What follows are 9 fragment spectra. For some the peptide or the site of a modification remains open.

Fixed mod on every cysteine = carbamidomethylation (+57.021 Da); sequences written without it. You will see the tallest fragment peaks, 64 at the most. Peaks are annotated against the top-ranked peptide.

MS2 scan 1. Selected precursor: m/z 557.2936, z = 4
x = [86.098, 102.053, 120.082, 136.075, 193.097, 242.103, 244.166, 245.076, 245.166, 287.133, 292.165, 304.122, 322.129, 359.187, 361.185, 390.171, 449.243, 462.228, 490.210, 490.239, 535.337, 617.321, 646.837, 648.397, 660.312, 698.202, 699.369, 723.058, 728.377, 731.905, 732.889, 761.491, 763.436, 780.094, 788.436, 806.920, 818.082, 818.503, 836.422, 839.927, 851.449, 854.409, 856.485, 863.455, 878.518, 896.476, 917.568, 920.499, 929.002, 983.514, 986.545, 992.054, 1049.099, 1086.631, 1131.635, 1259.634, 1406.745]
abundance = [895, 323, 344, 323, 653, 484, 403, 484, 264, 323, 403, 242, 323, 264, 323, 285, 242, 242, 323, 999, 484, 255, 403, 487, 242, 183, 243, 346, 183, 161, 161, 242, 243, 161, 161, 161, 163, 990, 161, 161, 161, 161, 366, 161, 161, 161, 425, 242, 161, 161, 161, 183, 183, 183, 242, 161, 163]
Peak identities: 244.166 y2 +PK | 648.397 y5 +IYK | 761.491 y6 +I | 818.503 y7 +G | 917.568 y8 +V | 646.837 y11^2 +DEM | 731.905 y13^2 +GI | 839.927 y15^2 +SE | 896.476 y16^2 +L | 304.122 b3-H2O | 617.321 b6-H2O | 983.514 b18-NH3^2 | 193.097 a2 | 86.098 Imm-L/I | 102.053 Imm-E | 136.075 Imm-Y
Putative peptide: GYTLLSEGIDEMVGIIYKPK [good]
Mods: none | Error: -9.0 ppm | Bonds covered: 9 of 19 | Taxon: Homo sapiens

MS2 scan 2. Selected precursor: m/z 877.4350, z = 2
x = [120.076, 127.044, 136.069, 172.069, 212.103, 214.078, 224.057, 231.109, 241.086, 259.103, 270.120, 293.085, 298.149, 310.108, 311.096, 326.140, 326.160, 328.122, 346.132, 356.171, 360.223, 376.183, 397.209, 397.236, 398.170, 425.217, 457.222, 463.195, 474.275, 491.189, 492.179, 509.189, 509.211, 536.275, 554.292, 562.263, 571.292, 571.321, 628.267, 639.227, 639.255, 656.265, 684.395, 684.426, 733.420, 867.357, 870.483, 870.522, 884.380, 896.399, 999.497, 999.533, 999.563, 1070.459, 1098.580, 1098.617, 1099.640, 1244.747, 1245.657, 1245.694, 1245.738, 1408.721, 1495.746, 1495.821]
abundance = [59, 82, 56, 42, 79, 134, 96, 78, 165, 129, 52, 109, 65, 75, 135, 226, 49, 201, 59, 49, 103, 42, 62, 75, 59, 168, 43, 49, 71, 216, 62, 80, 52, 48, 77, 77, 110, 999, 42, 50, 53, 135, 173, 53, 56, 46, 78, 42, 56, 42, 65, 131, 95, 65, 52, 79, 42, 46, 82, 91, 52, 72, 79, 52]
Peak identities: 1408.721 y12 | 1495.746 y13 +S | 172.069 b2 +NG | 259.103 b3 +S | 346.132 b4 +S | 328.122 b4-H2O | 231.109 a3
Putative peptide: NGSSAKWVGPFYIGDR [tentative]

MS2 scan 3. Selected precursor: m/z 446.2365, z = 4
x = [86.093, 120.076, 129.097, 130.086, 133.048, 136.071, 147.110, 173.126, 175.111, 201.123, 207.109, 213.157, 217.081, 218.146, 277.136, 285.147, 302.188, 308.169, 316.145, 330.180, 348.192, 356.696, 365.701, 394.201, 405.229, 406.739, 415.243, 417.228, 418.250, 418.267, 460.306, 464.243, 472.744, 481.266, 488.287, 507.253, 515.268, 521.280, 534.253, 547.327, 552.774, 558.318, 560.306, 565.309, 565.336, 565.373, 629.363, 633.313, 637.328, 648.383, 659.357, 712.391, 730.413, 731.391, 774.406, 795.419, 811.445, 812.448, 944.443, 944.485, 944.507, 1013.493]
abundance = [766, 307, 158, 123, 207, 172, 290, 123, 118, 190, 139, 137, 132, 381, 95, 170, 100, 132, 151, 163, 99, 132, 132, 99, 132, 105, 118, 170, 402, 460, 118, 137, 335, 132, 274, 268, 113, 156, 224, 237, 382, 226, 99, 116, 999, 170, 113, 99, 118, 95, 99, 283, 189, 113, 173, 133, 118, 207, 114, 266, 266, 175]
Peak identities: 147.110 y1 +K | 218.146 y2 +A | 418.267 y4 +SL | 565.336 y5 +F | 308.169 b3 +AVH | 558.318 b5 +HL | 629.363 b6 +A | 730.413 b7 +T | 365.701 b7^2 | 415.243 b8^2 +V | 944.485 b9 +D | 472.744 b9^2 | 552.774 b10^2 +C | 130.086 y1-NH3 | 201.123 y2-NH3 | 547.327 y5-H2O | 712.391 b7-H2O | 356.696 b7-H2O^2 | 811.445 b8-H2O | 330.180 internal-IFS-H2O | 348.192 internal-IFS | 86.093 Imm-L/I
Putative peptide: AVHHLATVDCIFSLAK [firm]
Mods: only the fixed ones | Error: -7.0 ppm | Bonds covered: 11 of 15 | Taxon: Homo sapiens

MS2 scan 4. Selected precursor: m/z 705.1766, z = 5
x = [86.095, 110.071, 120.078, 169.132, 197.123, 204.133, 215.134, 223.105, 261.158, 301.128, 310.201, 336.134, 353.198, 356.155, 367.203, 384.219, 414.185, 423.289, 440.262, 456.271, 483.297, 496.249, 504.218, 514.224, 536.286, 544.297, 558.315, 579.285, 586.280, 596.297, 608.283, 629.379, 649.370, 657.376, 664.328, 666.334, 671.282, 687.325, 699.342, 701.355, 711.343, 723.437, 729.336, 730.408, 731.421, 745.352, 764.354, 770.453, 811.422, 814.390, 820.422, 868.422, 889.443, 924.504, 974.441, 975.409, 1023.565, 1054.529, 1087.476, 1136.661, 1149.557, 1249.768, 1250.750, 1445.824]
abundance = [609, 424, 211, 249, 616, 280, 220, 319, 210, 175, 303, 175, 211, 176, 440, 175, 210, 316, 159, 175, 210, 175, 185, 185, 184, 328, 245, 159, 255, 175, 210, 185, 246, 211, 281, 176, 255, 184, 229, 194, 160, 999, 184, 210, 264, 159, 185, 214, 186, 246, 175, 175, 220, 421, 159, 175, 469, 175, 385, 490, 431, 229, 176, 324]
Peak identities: 204.133 y2 +GK | 367.203 y3 +Y | 924.504 y8 | 1023.565 y9 +V | 1136.661 y10 +I | 723.437 y13^2 +PVL | 764.354 b8 | 889.443 b17^2 | 223.105 a2 | 86.095 Imm-L/I | 110.071 Imm-H
Putative peptide: YSTGLAGNLLGDLHYTTEGIPVLIVGHHILYGK [good]
Mods: none | Error: -7.2 ppm | Bonds covered: 8 of 32 | Taxon: Homo sapiens

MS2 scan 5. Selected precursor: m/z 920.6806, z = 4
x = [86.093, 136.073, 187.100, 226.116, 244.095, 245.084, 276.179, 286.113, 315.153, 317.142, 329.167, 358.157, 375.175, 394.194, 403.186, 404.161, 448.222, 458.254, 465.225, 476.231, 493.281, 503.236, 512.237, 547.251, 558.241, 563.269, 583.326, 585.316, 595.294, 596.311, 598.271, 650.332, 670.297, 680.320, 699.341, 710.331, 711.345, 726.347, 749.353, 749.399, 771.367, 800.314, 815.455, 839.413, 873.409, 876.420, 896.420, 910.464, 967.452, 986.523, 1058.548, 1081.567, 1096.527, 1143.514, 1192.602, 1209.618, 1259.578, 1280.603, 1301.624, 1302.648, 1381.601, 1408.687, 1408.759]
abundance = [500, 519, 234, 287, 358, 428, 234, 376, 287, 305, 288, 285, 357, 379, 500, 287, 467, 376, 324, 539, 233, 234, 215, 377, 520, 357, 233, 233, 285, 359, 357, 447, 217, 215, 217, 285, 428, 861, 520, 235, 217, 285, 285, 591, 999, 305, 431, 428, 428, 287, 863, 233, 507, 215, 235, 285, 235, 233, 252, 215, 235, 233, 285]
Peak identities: 563.269 y5 | 749.353 y7 +GE | 375.175 y7^2 | 896.420 y8 +F | 967.452 y9 +A | 1280.603 y12 +ALE | 1408.687 y14 +GA | 558.241 b5
Putative peptide: (+42.01)-ALSDEPAAGGPEEEAEDETLAFGAALEAFGESAETR [tentative]

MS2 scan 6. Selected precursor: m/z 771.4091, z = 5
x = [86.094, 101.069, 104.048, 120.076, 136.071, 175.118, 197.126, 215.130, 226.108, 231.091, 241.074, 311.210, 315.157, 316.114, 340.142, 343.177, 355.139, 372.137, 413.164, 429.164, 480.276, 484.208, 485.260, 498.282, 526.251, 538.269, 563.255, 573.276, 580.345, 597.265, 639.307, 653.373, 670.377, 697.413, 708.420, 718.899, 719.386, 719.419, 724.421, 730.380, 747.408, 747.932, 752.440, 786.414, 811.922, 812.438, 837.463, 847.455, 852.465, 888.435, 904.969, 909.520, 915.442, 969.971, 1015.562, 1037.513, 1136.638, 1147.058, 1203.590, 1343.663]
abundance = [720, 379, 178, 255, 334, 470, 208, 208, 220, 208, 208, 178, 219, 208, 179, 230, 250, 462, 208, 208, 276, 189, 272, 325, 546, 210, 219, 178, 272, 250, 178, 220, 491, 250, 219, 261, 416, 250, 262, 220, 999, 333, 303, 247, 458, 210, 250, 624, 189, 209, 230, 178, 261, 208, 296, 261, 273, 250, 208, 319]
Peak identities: 175.118 y1 +R | 670.377 y13^2 | 718.899 y14^2 +P | 747.408 y15^2 +G | 811.922 y16^2 +E | 847.455 y17^2 +A | 904.969 y18^2 +D | 697.413 b7 | 343.177 y3-NH3 | 752.440 y7-H2O | 909.520 y8-NH3 | 1136.638 y10-H2O | 580.345 b6-H2O | 316.114 internal-GEE | 413.164 internal-PGEE | 485.260 internal-EELL | 526.251 internal-PGEEL | 86.094 Imm-L/I | 101.069 Imm-Q
Putative peptide: TVLGQVVLPGEELLLPEQEDAEGPGGAVERPLSLNAR [tentative]

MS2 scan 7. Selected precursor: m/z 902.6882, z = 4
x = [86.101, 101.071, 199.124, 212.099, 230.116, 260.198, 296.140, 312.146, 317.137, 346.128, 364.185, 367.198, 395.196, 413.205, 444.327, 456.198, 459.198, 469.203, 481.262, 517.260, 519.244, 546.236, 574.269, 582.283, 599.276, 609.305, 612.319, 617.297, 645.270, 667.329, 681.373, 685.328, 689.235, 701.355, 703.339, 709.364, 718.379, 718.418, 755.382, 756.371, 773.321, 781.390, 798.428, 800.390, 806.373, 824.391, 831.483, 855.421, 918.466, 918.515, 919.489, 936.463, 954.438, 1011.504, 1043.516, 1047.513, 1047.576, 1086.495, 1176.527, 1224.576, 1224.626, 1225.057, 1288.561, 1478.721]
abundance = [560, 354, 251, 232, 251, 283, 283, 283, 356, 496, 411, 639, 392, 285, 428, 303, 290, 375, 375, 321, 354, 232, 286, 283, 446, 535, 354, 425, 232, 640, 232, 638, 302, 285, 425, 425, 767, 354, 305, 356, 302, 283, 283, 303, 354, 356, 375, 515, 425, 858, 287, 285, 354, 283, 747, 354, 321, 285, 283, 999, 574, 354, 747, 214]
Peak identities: 260.198 y2 +LK | 444.327 y4 +AL | 718.379 y6 +CN | 831.483 y7 +L | 918.515 y8 +S | 1047.576 y9 +E | 755.382 y20^3 | 230.116 b2 +QT | 703.339 b6 | 1224.576 b23^2 | 701.355 y6-NH3 | 212.099 b2-H2O | 413.205 b4-NH3 | 599.276 b5-NH3 | 685.328 b6-H2O | 798.428 b7-H2O | 1043.516 b10-H2O | 101.071 a1
Putative peptide: QTSLWSLSSAVPSQSSIHSFDSDLESLCNALLK [tentative]

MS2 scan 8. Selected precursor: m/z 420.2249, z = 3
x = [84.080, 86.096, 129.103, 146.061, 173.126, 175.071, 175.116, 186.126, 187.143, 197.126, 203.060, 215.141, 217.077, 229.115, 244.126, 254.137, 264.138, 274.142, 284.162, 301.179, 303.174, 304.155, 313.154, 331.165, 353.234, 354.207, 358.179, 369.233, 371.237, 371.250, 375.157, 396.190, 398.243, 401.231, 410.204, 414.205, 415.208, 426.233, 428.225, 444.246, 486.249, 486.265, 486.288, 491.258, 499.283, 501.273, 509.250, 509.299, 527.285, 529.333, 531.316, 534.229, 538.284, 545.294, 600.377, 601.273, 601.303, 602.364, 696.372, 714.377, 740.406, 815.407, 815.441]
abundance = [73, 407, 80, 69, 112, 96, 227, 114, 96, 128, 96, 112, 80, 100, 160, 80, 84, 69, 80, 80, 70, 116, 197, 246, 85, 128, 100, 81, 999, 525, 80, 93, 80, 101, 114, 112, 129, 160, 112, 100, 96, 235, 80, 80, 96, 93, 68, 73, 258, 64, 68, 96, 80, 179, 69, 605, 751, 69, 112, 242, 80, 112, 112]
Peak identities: 175.116 y1 +R | 371.237 y3 +PV | 186.126 y3^2 | 486.265 y4 +D | 601.303 y5 +D | 714.377 y6 +I | 815.441 y7 +T | 244.126 b3 +SGV | 331.165 b4 +S | 444.246 b5 +I | 545.294 b6 +T | 354.207 y3-NH3 | 696.372 y6-H2O | 313.154 b4-H2O | 426.233 b5-H2O | 527.285 b6-H2O | 187.143 internal-IT-CO | 215.141 internal-IT | 86.096 Imm-L/I
Putative peptide: SGVSITIDDPVR [firm]
Mods: none | Error: -2.9 ppm | Bonds covered: 8 of 11 | Taxon: Homo sapiens

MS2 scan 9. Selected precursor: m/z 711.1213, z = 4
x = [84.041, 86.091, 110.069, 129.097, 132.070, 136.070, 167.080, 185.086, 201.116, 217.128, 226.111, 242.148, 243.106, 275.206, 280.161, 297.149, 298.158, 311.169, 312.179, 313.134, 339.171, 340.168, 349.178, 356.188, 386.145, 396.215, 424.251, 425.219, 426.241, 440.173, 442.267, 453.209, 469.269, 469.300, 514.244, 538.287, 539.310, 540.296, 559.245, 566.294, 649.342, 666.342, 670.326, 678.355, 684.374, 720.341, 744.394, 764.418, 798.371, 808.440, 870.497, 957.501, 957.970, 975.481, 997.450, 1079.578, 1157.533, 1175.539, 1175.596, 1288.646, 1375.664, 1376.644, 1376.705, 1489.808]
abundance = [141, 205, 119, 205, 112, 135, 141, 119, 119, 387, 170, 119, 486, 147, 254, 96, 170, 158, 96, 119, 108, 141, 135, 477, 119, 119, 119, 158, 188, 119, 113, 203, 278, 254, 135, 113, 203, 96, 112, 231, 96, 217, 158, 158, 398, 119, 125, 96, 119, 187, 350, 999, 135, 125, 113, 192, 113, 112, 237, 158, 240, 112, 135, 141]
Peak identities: 275.206 y2 +KK | 678.355 y6 | 1175.539 y10 | 1288.646 y11 +I | 1375.664 y12 +S | 957.501 y17^2 | 243.106 b2 +NQ | 356.188 b3 +I | 469.269 b4 +I | 684.374 b6 +SQ | 798.371 y7-NH3 | 1157.533 y10-H2O | 339.171 b3-NH3 | 442.267 internal-QIIS | 110.069 Imm-H
Putative peptide: NQIISQPFPSLQLSISLCHSSNDKK [good]
Mods: only the fixed ones | Error: +2.5 ppm | Bonds covered: 10 of 24 | Taxon: Homo sapiens

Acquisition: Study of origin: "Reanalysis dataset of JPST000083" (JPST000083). Sample source (organism): Homo sapiens. Deep proteome profiling of a human induced pluripotent stem cell line by single-shot LC-MS/MS on a two-meter monolithic silica C18 capillary column without prefractionation. there are no experimental groups. iPSC protein digest analysed without prefractionation on a two-meter monolithic silica C18 capillary column coupled to a TripleTOF 5600; data searched with ProteinPilot, X!Tandem and Comet against UniProt/Swiss-Prot human. Digestion was done with trypsin. What were the spectra measured on? TripleTOF 5600.